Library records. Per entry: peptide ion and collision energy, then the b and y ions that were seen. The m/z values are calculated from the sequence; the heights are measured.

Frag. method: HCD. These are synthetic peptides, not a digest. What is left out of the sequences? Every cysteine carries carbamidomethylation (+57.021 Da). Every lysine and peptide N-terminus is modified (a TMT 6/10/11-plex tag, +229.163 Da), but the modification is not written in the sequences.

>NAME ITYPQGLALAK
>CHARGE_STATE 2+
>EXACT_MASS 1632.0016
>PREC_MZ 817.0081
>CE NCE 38
idx mz Int. annotation
1 343.254 86 b1
2 376.276 56 y1
3 401.273 1 y6++
4 444.302 100 b2
5 447.313 49 y2
6 513.829 5 y8++
7 560.397 28 y3
8 595.361 1 y9++
9 607.365 52 b3
10 631.434 27 y4
11 704.418 2 b4
12 744.518 7 y5
13 801.540 21 y6
14 832.477 6 b5
15 889.498 8 b6
16 929.598 5 y7
17 1002.582 7 b7
18 1026.651 50 y8
19 1073.619 8 b8
20 1186.703 5 b9
21 1189.714 8 y9
22 1257.740 3 b10
23 1290.762 10 y10
$$$$

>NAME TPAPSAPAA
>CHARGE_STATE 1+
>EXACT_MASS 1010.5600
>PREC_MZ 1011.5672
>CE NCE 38
idx mz Int. annotation
1 161.092 2 y2
2 258.145 72 y3
3 329.182 13 y4
4 331.218 100 b1
5 428.271 4 b2
6 499.308 65 b3
7 513.267 28 y6
8 584.304 4 y7
9 596.361 2 b4
10 681.357 7 y8
11 683.393 39 b5
12 754.430 24 b6
13 851.482 3 b7
14 922.520 2 b8
$$$$

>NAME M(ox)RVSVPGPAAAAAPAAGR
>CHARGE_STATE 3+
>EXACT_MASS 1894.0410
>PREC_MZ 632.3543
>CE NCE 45
idx mz Int. annotation
1 175.119 81 y1
2 232.140 12 y2
3 236.137 13 y5++
4 267.157 4 b2++
5 303.178 15 y3
6 360.207 7 b4++
7 374.215 24 y4
8 409.741 3 b5++
9 458.268 3 b6++
10 462.257 2 y11++
11 471.267 100 y5
12 486.779 10 b7++
13 535.305 5 b8++
14 542.305 53 y6
15 570.823 15 b9++
16 606.342 15 b10++
17 613.342 70 y7
18 632.375 5 b3
19 641.861 7 b11++
20 677.379 5 b12++
21 684.379 76 y8
22 755.416 71 y9
23 759.929 15 y17++
24 818.476 7 b5
25 826.453 49 y10
26 923.506 21 y11
27 972.550 8 b7
28 980.527 40 y12
29 1077.580 55 y13
30 1176.648 10 y14
31 1263.680 7 y15
32 1362.749 6 y16
$$$$

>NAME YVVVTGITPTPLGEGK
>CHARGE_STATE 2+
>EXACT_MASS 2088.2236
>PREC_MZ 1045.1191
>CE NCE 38
idx mz Int. annotation
1 376.276 13 y1
2 393.234 77 b1
3 433.297 41 y2
4 492.302 100 b2
5 562.340 9 y3
6 591.370 99 b3
7 619.361 32 y4
8 690.439 55 b4
9 732.445 4 y5
10 791.486 22 b5
11 829.498 74 y6
12 848.508 33 b6
13 930.546 8 y7
14 961.592 20 b7
15 1027.599 49 y8
16 1062.640 14 b8
17 1128.646 22 y9
18 1241.730 3 y10
19 1260.740 3 b10
20 1298.752 11 y11
21 1399.799 11 y12
22 1498.868 5 y13
23 1597.936 2 y14
$$$$

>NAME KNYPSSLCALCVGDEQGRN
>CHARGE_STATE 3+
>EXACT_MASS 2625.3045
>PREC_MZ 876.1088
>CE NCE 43
idx mz Int. annotation
1 133.061 7 y1
2 289.162 3 y2
3 294.218 14 b1++
4 346.183 9 y3
5 351.239 56 b2++
6 432.771 83 b3++
7 474.242 26 y4
8 481.297 11 b4++
9 524.813 76 b5++
10 568.329 100 b6++
11 587.428 29 b1
12 603.284 56 y5
13 624.871 47 b7++
14 701.471 39 b2
15 704.887 57 b8++
16 718.311 6 y6
17 740.405 22 b9++
18 775.333 34 y7
19 796.947 7 b10++
20 864.534 29 b3
21 874.401 19 y8
22 1034.432 21 y9
23 1048.619 7 b5
24 1135.651 12 b6
25 1147.516 9 y10
26 1218.553 10 y11
27 1248.735 5 b7
28 1378.584 5 y12
$$$$